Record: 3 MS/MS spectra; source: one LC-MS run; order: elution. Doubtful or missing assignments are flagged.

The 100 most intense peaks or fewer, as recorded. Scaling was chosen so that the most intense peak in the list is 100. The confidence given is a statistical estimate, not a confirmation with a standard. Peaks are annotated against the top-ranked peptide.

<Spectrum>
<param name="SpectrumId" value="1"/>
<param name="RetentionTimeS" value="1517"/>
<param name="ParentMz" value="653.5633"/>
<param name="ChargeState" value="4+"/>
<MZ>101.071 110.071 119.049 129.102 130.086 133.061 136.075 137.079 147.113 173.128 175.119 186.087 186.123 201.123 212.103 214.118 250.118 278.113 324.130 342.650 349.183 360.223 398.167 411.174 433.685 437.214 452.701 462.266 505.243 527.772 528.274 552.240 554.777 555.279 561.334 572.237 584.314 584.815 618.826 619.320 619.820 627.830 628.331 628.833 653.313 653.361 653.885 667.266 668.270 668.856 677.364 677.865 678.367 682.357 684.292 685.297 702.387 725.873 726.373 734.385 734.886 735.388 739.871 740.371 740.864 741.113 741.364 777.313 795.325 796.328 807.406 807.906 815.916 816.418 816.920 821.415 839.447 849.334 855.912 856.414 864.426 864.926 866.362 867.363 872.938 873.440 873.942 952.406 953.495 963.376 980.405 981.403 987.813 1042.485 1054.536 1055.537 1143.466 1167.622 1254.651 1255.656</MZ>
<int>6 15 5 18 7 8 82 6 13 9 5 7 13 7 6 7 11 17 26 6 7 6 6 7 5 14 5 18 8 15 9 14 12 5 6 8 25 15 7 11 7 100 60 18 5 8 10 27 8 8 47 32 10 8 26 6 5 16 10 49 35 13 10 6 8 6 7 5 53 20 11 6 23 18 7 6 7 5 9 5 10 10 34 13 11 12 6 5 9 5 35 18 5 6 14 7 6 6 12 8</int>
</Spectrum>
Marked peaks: y1 +K (147.113), y3 +NV (360.223), y6 +RGE (702.387), y7 +H (839.447), y8 +N (953.495), y9 +T (1054.536), y9 2+ (527.772), y10 +L (1167.622), y10 2+ (584.314), y11 +S (1254.651), y11 2+ (627.830), y12 2+ +V (677.364), y13 2+ +N (734.385), y14 2+ +Y (815.916), y15 2+ +N (872.938), b3 +DAH (324.130), b4 +L (437.214), b5 +D (552.240), b6 +D (667.266), b7 +Q (795.325), b7 2+ (398.167), b8 +A (866.362), b8 2+ (433.685), b9 +N (980.405), b10 +Y (1143.466), b10 2+ (572.237), y1-H2O (129.102), y1-NH3 (130.086), y11-H2O 2+ (618.826), y11-NH3 2+ (619.320), y12-NH3 2+ (668.856), y13-NH3 2+ (725.873), y14-NH3 2+ (807.406), y15-NH3 2+ (864.426), b7-H2O (777.313), b8-NH3 (849.334), b9-NH3 (963.376), a9 (952.406), parent 4+ (653.313), int. SL-CO (173.128), int. AN (186.087), int. NV-CO (186.123), int. SL (201.123), int. NV (214.118), int. NY-CO (250.118), int. NY (278.113), imm Q (101.071), imm H (110.071), imm Y (136.075), imm Y isotope (137.079), y9 2+ isotope (528.274), y10 2+ isotope (584.815), y11-NH3 2+ isotope (619.820), y11 2+ isotope (628.331), y11 2+ 2nd isotope (628.833), b6 isotope (668.270), y12 2+ isotope (677.865), y12 2+ 2nd isotope (678.367), y13-NH3 2+ isotope (726.373), y13 2+ isotope (734.886), y13 2+ 2nd isotope (735.388), b7 isotope (796.328), y14-NH3 2+ isotope (807.906), y14 2+ isotope (816.418), y14 2+ 2nd isotope (816.920), y15-NH3 2+ isotope (864.926), b8 isotope (867.363), y15 2+ isotope (873.440), y15 2+ 2nd isotope (873.942), b9 isotope (981.403), y9 isotope (1055.537), y11 isotope (1255.656)
Possible peptides:
* DAHLDDQANYNVSLTNHRGENVK at M+1 99%
Calculated mass: 2609.2219 Da | Protein: Titin (TTN, Q8WZ42) | Location: 13627-13649 | Observed mass: 2610.224 Da (M+1 peak)

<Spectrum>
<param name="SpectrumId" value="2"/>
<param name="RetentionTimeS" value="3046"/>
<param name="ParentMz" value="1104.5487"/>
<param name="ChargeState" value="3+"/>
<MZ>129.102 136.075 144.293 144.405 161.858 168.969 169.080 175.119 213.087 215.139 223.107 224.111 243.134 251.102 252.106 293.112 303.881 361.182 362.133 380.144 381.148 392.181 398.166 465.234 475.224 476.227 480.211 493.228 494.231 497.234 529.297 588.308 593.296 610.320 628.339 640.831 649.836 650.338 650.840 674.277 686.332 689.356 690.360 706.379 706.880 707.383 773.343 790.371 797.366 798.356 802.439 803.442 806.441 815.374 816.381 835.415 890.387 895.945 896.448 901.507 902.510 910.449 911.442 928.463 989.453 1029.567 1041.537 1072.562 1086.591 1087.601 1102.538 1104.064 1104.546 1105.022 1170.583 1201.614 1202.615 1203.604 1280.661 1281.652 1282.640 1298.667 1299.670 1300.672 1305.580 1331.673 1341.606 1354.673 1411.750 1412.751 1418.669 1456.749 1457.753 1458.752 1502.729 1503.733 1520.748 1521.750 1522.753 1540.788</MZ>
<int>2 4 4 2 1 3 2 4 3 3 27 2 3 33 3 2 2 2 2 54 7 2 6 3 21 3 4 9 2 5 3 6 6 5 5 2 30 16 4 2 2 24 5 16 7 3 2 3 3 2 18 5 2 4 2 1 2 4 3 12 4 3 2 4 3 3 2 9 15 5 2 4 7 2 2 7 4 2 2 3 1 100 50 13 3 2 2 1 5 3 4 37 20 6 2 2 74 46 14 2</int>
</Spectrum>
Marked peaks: b2 +TL (215.139), b6 (686.332), b7 +E (815.374), b8 +I (928.463), b9 +I (1041.537), b10 +E (1170.583), b13 +GM(+15.99)K (1502.729), y1-H2O (129.102), y15-NH3 2+ (895.945), b7-H2O (797.366), b7-NH3 (798.356), b8-H2O (910.449), imm Y (136.075), b7 isotope (816.381), y15-NH3 2+ isotope (896.448), b13 isotope (1503.733)
Possible peptides:
* TLNDELEIIEGM(+15.99)KFDRGYISPYFINTSK at M+2 70%
Observed mass: 3310.624 Da (M+2 peak)

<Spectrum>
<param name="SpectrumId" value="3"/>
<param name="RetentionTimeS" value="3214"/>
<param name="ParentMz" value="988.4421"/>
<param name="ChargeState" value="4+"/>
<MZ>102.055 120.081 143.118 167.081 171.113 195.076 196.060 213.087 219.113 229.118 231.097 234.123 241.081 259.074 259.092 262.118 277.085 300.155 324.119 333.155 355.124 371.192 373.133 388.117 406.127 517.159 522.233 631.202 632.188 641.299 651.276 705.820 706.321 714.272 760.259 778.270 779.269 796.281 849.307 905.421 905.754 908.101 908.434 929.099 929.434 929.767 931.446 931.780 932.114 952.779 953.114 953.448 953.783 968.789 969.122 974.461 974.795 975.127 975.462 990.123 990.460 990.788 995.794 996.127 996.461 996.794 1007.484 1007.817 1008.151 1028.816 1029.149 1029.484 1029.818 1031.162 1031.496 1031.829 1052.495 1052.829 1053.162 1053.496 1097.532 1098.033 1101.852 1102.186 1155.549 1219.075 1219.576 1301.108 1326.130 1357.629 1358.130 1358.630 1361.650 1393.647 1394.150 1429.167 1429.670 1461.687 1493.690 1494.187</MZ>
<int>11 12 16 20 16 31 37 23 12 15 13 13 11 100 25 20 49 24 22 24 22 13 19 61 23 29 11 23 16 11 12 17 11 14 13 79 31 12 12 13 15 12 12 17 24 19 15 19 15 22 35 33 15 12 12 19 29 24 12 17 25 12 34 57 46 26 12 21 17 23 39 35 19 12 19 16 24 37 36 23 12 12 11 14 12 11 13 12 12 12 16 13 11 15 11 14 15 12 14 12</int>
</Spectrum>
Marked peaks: y10 2+ (641.299), y11 2+ +E (705.820), y18 2+ (1097.532), y20 2+ +QD (1219.075), y22 2+ +NY (1357.629), y22 3+ (905.421), y23 3+ +A (929.099), y24 3+ +A (952.779), y25 3+ +E (995.794), y26 3+ +V (1028.816), y27 3+ +A (1052.495), b2 +EM(+15.99) (277.085), b3 +E (406.127), b6 +ENF (796.281), b2-CH4SO (213.087), b2-H2O (259.074), b3-H2O (388.117), b4-H2O (517.159), b5-H2O (631.202), b5-NH3 (632.188), b6-H2O (778.270), b7-H2O (849.307), a1 (102.055), int. AV-CO (143.118), int. AV (171.113), int. FA (219.113), int. VE (229.118), int. EE-CO (231.097), int. NF-CO (234.123), int. EE-H2O (241.081), int. EE (259.092), int. NF (262.118), int. AVE (300.155), int. NFA (333.155), int. EEN-H2O (355.124), int. EIQ (371.192), int. EEN (373.133), imm F (120.081), y11 2+ isotope (706.321), b6-H2O isotope (779.269), y22 3+ isotope (905.754), y23 3+ isotope (929.434), y23 3+ 2nd isotope (929.767), y24 3+ isotope (953.114), y24 3+ 2nd isotope (953.448), y24 3+ 3rd isotope (953.783), y25 3+ isotope (996.127), y25 3+ 2nd isotope (996.461), y25 3+ 3rd isotope (996.794), y26 3+ isotope (1029.149), y26 3+ 2nd isotope (1029.484), y26 3+ 3rd isotope (1029.818), y27 3+ isotope (1052.829), y27 3+ 2nd isotope (1053.162), y27 3+ 3rd isotope (1053.496), y18 2+ isotope (1098.033), y20 2+ isotope (1219.576), y22 2+ isotope (1358.130), y22 2+ 2nd isotope (1358.630)
Possible peptides:
* EM(+15.99)EENFAVEAANYQDTIGRLQDEIQNM(+31.99)KEEMAR 50%
* EM(+15.99)EENFAVEAANYQDTIGRLQDEIQNMKEEM(+31.99)AR 35%
The peaks do not settle the modification site.
Protein: Vimentin (VIM, P08670) | Location: 346-378 | Observed mass: 3949.739 Da

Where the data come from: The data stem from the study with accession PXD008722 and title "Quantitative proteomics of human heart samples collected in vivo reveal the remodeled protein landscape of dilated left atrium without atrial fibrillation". Sampled organism(s): Homo sapiens. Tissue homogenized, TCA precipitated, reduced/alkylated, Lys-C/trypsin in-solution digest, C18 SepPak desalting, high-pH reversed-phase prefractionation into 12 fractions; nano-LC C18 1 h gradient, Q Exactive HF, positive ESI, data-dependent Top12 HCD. The sample: material: right atrium biopsy; clinical group: mitral valve regurgitation; fraction: 11. Peptides were produced with trypsin as the protease. For these spectra the fragmentation method was HCD.